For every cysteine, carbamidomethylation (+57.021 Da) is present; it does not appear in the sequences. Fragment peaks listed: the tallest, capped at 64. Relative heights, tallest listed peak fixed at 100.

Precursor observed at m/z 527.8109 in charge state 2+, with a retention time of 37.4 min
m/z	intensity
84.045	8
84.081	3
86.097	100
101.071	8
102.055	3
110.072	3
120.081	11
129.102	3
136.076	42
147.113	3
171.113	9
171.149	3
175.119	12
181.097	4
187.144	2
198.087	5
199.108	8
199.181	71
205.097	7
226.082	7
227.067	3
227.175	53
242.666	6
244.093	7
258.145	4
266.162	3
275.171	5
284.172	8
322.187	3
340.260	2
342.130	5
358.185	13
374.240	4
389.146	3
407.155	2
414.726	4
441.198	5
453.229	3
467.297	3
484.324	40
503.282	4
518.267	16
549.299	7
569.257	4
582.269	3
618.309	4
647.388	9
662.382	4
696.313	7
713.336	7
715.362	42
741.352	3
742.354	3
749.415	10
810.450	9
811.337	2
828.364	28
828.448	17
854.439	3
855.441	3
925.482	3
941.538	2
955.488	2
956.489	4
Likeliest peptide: ILLPDEVQK
Probability correct: 99%
Formula: C48H83N11O15
Calculated mass: 1053.6070 Da
Precursor error: +0.2 ppm
Precursor neutral mass: 1053.607 Da
Cleavage: one end was not made by the enzyme
Order not fixed by the main ion series: none
Assignments: 84.045: immonium E-18, 84.081: immonium K-17, 86.097: immonium L/I, 101.071: immonium Q, 102.055: immonium E, 129.102: y1-18, 147.113: y1, 199.181: a2, 227.175: b2, 258.145: y2-17, 275.171: y2, 340.260: b3, 342.130: internal PDE, 358.185: y6^2, 374.240: y3, 414.726: y7^2, 441.198: internal PDEV, 503.282: y4, 569.257: internal PDEVQ, 618.309: y5, 715.362: y6, 828.448: y7, 941.538: y8

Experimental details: The sample analysed here came from Synechocystis sp. PCC 6803 substr. GT-I. The study asks why oscillating transcription under day-night cycles does not translate into oscillating protein levels in cyanobacteria. Synechocystis sp. PCC 6803 was grown in a turbidostat photobioreactor under an artificial sinusoidal day-night light regime and sampled at five diurnal time points in duplicate. The runs are the shotgun proteomics layer of a transcriptome, translatome and proteome comparison. Sample details: strain: PCC 6803 substrain GT-I; material: cells; medium: BG-11; setting: turbidostat photobioreactor, artificial day-night light regime, 7% CO2. Protease used: trypsin. Tandem mass spectra were obtained on Q Exactive HF by means of HCD fragmentation.